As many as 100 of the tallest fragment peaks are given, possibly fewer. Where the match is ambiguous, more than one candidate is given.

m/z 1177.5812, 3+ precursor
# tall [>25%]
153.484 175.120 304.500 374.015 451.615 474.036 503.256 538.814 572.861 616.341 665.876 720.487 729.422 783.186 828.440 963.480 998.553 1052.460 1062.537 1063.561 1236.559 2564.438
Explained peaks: 175.120 [y_1+], 503.256 [y_4+], 616.341 [y_5+], 729.422 [y_6+], 963.480 [y_8+], 1052.460 [b_10+], 998.553 [y_9-CH4SO+]
Putative IDs:
1) IHQTEGDGDVLAFLTGQEEVETVVSM[+15.9949]LIEQAR: 0.60
2) other: 0.40

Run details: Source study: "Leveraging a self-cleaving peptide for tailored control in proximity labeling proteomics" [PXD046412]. Organism: Homo sapiens. Conditions of this sample: material: cells; extract: streptavidin pull-down of biotinylated proteins. The protein sample was treated with trypsin for digestion. Instrument | Q Exactive HF. Fragment m/z values are singly charged equivalents where a charge could be assigned, and as recorded otherwise.